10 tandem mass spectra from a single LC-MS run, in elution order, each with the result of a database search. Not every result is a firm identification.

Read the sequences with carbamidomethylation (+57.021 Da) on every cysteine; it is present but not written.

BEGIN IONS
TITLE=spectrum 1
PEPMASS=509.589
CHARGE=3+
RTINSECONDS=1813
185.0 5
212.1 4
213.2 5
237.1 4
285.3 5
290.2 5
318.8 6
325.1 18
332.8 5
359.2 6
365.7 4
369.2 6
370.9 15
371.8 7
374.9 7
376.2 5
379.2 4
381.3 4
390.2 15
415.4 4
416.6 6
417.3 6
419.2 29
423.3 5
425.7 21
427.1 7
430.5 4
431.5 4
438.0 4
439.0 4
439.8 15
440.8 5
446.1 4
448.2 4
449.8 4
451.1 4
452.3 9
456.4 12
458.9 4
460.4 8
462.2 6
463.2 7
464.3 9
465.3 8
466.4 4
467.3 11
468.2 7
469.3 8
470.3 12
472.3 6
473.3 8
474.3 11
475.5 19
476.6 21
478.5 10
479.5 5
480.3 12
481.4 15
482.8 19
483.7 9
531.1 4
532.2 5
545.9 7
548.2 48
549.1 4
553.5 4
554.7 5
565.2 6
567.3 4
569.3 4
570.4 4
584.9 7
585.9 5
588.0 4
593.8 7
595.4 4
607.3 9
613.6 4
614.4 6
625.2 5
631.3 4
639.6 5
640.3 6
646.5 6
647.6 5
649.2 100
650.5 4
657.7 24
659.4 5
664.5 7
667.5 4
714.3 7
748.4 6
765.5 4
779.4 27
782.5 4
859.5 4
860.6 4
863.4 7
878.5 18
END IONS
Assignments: 290.2 y2; 419.2 y3; 548.2 y4; 649.2 y5; 325.1 y5++; 748.4 y6; 863.4 y7; 657.7 y11++; 213.2 b2; 478.5 b4; 664.5 b6; 779.4 b7; 390.2 b7++; 878.5 b8; 439.8 b8++; 481.4 b9-H2O++ or y8++; 549.1 y4 isotope
Assignment: VLQHSVDVTEEDR
P(correct): 99%

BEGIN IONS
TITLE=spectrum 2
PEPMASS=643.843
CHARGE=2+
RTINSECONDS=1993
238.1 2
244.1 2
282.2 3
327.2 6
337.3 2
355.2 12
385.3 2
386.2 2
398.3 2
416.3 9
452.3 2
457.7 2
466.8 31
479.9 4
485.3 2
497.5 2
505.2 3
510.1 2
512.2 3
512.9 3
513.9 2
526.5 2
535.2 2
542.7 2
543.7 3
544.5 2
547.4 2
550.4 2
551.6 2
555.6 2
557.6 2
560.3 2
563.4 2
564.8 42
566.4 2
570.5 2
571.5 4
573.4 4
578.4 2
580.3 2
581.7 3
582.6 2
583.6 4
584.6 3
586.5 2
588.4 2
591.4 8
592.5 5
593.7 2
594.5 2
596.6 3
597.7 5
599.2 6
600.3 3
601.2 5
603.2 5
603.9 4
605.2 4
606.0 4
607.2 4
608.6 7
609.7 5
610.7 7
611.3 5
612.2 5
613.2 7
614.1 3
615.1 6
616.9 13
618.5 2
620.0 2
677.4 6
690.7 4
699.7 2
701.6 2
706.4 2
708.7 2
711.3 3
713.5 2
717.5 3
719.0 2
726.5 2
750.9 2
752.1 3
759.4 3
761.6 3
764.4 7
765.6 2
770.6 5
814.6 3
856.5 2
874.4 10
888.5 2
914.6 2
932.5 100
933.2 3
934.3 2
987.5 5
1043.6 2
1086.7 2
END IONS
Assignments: 677.4 y7; 932.5 y10; 466.8 y10++; 564.8 y12++; 355.2 b4; 238.1 b3-H2O; 337.3 b4-H2O; 327.2 a4
Assignment: GTPVPASGPAAAYK
P(correct): 99%

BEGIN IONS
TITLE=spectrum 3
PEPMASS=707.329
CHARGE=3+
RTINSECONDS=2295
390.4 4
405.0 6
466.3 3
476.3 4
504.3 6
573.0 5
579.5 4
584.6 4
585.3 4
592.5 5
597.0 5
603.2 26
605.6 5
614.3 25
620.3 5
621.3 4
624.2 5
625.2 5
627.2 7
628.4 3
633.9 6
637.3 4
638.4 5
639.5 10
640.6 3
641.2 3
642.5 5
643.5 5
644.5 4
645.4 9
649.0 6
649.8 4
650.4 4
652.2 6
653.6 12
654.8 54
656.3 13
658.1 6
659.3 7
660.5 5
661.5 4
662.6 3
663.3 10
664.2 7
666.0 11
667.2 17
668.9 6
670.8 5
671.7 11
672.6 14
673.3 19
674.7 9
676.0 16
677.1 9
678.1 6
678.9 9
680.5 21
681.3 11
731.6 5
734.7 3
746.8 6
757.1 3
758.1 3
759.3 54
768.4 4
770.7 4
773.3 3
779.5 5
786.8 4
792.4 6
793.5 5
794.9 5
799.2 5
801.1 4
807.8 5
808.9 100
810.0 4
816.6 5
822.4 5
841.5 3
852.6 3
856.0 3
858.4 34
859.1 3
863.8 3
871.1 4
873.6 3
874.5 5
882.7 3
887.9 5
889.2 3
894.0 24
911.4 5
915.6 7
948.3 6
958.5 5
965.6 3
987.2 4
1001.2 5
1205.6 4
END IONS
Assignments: 620.3 y5; 792.4 y7; 1205.6 y12; 808.9 y16++; 858.4 y17++; 894.0 y18++; 639.5 y19+++; 504.3 b5; 915.6 b9; 672.6 y13-H2O++; 656.3 b14-H2O++ or b14-NH3++; 759.3 b8 or y15++
Assignment: FGEAVVVGRPGSGDGDS(fo)DQSR
P(correct): 40%
Not ruled out: FGEAVVVGRPGS(fo)GDGDSDQSR (confidence 25%); FGEAVVVGRPGSGDGDSDQS(fo)R (confidence 20%)

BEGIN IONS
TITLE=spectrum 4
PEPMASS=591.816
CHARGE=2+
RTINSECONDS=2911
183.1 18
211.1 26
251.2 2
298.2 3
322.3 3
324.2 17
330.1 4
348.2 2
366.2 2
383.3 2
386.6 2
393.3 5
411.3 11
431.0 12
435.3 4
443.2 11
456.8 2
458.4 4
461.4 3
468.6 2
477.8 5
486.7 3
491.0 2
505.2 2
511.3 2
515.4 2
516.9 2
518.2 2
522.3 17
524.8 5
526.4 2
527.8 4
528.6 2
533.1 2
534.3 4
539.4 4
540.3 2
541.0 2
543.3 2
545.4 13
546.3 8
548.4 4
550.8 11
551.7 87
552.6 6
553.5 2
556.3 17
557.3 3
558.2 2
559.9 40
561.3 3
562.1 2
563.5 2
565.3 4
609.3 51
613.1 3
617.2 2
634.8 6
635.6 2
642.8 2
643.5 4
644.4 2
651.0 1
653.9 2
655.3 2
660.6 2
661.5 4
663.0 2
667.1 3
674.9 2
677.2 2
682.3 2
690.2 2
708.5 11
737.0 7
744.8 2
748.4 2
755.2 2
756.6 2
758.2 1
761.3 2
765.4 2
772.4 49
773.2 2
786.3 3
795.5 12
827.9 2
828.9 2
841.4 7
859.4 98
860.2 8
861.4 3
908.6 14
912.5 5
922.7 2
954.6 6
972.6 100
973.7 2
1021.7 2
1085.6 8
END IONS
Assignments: 322.3 y2; 435.3 y3; 522.3 y4; 609.3 y5; 772.4 y6; 859.4 y7; 972.6 y8; 1085.6 y9; 543.3 y9++; 211.1 b2; 324.2 b3; 411.3 b4; 661.5 b6; 841.4 y7-H2O; 393.3 b4-H2O; 556.3 b5-H2O; 183.1 a2; 383.3 a4; 557.3 b5-H2O isotope; 773.2 y6 isotope; 973.7 y8 isotope
Assignment: PLLSYSSLM(ox)R
P(correct): 99%

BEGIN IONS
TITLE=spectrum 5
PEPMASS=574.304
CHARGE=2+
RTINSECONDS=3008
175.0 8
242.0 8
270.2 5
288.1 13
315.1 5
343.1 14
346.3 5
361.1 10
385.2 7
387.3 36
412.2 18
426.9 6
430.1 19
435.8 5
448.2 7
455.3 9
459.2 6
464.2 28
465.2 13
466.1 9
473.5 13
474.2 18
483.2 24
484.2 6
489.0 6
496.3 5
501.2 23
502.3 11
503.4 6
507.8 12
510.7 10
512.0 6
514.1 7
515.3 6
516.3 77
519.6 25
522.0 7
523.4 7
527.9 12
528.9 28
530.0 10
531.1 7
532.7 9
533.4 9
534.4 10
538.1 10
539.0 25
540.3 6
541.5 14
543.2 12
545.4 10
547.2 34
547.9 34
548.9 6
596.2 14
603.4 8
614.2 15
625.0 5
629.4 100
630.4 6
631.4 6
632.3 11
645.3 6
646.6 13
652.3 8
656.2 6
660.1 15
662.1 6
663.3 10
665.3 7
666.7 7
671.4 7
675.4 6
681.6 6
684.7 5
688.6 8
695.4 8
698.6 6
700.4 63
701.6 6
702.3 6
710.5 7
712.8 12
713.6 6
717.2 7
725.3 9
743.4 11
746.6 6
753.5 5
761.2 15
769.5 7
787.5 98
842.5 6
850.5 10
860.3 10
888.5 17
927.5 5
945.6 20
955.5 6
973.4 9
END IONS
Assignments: 288.1 y2; 387.3 y3; 516.3 y4; 629.4 y5; 700.4 y6; 787.5 y7; 888.5 y8; 945.6 y9; 361.1 b4; 448.2 b5; 632.3 b7; 860.3 b9; 973.4 b10; 270.2 y2-H2O; 769.5 y7-H2O; 927.5 y9-H2O; 343.1 b4-H2O; 430.1 b5-H2O; 501.2 b6-H2O; 614.2 b7-H2O; 743.4 b8-H2O; 955.5 b10-H2O; 630.4 y5 isotope; 701.6 y6 isotope
Assignment: N(deam)SGTSALEVLR
P(correct): 99%

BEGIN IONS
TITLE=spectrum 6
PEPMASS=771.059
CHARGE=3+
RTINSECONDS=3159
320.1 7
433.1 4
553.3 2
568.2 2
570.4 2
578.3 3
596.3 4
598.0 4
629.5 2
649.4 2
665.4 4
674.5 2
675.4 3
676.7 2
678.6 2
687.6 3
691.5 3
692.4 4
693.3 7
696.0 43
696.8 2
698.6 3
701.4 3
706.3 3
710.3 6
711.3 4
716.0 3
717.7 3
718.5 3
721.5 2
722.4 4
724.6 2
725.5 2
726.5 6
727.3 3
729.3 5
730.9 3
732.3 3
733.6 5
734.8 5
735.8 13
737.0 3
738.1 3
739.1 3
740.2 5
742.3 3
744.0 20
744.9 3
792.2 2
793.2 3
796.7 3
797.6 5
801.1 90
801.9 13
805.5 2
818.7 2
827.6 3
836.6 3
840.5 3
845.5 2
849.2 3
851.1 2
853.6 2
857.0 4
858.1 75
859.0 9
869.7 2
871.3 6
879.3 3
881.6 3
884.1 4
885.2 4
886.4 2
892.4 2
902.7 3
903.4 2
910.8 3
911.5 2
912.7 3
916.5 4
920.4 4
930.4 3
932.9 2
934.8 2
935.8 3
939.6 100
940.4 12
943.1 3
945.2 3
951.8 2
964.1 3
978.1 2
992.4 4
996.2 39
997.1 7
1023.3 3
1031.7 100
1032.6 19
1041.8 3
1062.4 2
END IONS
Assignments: 696.0 y11++; 801.1 y13++; 858.1 y14++; 939.6 y15++; 996.2 y16++; 1031.7 y17++; 320.1 b3; 433.1 b4; 596.3 b5; 710.3 b6; 920.4 b8
Assignment: TM(ox)ALYNPIPVRQNCFTVNR isolated at M+1
P(correct): 99%

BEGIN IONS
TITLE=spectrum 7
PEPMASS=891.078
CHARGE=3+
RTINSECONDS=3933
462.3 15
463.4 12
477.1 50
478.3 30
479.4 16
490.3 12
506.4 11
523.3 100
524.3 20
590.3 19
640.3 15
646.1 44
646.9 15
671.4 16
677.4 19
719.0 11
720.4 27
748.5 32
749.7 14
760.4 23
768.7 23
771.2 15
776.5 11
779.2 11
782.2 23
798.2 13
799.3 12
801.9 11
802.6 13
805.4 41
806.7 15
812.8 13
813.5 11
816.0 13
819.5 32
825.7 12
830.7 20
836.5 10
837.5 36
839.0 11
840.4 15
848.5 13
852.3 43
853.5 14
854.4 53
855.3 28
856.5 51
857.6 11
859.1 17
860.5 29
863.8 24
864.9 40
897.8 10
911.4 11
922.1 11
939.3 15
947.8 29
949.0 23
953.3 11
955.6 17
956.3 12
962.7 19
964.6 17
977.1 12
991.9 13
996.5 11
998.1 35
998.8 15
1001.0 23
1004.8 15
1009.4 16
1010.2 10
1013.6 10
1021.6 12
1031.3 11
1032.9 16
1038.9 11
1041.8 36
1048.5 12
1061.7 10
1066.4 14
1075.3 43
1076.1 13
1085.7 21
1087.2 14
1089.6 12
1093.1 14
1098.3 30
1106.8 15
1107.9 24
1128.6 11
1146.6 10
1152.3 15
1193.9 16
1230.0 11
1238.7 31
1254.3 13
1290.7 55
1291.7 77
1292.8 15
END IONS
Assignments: 523.3 y5; 748.5 y8; 805.4 y9; 1291.7 y15; 646.1 y15++; 768.7 y17++; 854.4 y19++; 998.1 y22++; 1041.8 y23++; 1098.3 y24++; 477.1 b4; 590.3 b5; 677.4 b6; 964.6 b9; 1075.3 b23++; 524.3 y5 isotope; 749.7 y8 isotope; 1292.8 y15 isotope
Assignment: (fo)-STLFLSTDAGDEDGGDSGLGPGAPPGPR
P(correct): 35%

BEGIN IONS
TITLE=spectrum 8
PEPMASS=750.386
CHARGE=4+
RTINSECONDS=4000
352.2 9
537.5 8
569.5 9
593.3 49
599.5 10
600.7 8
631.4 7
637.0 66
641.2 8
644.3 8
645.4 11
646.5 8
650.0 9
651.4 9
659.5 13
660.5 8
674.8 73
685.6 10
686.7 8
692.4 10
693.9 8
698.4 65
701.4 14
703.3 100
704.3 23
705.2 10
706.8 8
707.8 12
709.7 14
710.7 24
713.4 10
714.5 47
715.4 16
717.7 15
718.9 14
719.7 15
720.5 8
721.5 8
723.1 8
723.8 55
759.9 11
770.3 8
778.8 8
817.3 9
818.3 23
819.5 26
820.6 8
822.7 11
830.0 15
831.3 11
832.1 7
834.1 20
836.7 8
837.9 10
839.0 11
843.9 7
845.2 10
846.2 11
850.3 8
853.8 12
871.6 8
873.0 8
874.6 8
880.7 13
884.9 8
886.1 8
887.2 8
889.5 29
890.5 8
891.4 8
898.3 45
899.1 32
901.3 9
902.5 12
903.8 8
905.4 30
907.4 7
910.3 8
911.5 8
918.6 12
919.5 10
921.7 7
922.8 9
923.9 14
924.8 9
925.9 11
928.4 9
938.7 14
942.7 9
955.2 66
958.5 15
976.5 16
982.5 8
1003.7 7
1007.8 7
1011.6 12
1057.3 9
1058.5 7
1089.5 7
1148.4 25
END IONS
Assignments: 703.3 y6; 818.3 y7; 905.4 y8; 976.5 y9; 1089.5 y10; 651.4 b6; 714.5 b13++; 819.5 b15++; 898.3 b17++; 955.2 b18++; 637.0 b18+++; 1011.6 b19++; 674.8 b19+++; 698.4 b20+++; 1148.4 b22++; 831.3 b8-H2O; 704.3 y6 isotope
Assignment: HSPLDTTPHTLVQPISAILASDPSSCPR isolated at M+1
P(correct): 90%

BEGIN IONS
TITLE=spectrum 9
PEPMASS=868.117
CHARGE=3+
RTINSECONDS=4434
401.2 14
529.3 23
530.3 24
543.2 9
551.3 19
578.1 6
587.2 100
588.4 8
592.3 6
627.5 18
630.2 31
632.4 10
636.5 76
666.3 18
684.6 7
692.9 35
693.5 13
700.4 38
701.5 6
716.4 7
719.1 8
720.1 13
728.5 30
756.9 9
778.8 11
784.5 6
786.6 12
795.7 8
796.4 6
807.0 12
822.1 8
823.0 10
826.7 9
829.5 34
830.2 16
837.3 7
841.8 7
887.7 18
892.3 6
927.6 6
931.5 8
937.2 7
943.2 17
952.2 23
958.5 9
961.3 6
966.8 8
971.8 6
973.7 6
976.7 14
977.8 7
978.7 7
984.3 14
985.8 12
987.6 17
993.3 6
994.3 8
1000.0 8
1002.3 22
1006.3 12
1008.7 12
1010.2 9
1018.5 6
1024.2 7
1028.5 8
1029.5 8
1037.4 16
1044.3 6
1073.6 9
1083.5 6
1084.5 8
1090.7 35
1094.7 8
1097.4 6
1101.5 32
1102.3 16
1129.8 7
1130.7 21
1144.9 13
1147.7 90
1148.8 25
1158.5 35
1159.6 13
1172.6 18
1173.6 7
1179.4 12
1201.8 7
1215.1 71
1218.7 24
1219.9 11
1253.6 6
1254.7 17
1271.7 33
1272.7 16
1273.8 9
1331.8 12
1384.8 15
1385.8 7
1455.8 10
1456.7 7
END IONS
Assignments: 530.3 y4; 587.2 y5; 700.4 y6; 829.5 y7; 976.7 y8; 1090.7 y9; 1147.7 y10; 1218.7 y11; 1331.8 y12; 666.3 y12++; 529.3 b5; 630.2 b6; 1002.3 b9; 1172.6 b11; 1271.7 b12; 636.5 b12++; 1384.8 b13; 692.9 b13++; 1455.8 b14; 728.5 b14++; 756.9 b15++; 887.7 b17++; 952.2 b18++; 1008.7 b19++; 1158.5 b22++; 1215.1 b23++; 1083.5 b10-H2O; 1084.5 b10-NH3; 1253.6 b12-H2O; 627.5 b12-H2O++; 943.2 b18-H2O++; 401.2 y3 or b4; 1037.4 b20++ or y19++; 1073.6 y9-NH3 or a10; 588.4 y5 isotope; 701.5 y6 isotope; 977.8 y8 isotope; 1148.8 y10 isotope; 1173.6 b11 isotope; 1219.9 y11 isotope; 1272.7 b12 isotope; 1385.8 b13 isotope; 1456.7 b14 isotope
Assignment: NNN(deam)GQTPFQVAVIAGNFELGELIR
P(correct): 60%
Not ruled out: N(deam)NNGQTPFQVAVIAGNFELGELIR (confidence 15%); NN(deam)NGQTPFQVAVIAGNFELGELIR (confidence 15%); NNNGQ(deam)TPFQVAVIAGNFELGELIR (confidence 5%)

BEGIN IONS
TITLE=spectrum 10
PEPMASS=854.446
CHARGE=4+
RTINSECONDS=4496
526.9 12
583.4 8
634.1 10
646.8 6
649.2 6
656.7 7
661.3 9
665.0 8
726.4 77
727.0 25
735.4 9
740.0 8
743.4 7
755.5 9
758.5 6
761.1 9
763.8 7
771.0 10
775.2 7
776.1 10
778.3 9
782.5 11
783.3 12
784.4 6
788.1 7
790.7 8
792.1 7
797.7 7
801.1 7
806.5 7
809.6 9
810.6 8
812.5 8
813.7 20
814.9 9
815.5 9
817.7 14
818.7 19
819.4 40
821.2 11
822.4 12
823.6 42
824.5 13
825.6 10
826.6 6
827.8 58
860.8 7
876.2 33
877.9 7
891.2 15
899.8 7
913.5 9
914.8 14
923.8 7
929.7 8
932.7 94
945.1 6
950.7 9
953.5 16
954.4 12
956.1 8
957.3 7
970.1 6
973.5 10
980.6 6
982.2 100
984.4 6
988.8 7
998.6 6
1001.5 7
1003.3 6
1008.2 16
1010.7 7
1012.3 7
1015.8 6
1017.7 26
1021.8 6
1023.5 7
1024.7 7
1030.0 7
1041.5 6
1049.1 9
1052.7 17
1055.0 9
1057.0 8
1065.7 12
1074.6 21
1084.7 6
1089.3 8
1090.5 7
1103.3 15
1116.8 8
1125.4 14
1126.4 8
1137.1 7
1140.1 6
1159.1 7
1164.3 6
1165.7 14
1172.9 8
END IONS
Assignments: 743.4 y6; 819.4 y14++; 876.2 y15++; 932.7 y16++; 982.2 y17++; 1017.7 y18++; 1074.6 y19++; 1125.4 y20++; 583.4 b5; 953.5 b9; 1052.7 b10; 1165.7 b11; 776.1 b15++; 823.6 b16-H2O++; 726.4 y6-NH3 or b14++; 954.4 b9 isotope
Assignment: MPIIQDALAVLTNAVIIPHSGWENSPLQDDR isolated at M+1
P(correct): 80%

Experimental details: Species in the dataset: Mus musculus and Rattus norvegicus. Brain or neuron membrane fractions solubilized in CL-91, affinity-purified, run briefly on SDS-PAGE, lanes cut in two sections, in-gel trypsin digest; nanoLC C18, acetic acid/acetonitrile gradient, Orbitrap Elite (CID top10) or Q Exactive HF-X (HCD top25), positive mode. The sample: material: brain membrane fraction; treatment: affinity purification with anti-CAC1E; method: Orbitrap Elite, CID top10. Proteins were cut into peptides with trypsin. The technique used to fragment the peptides was CID. MS2 resolution: low (0.5 m/z tolerance).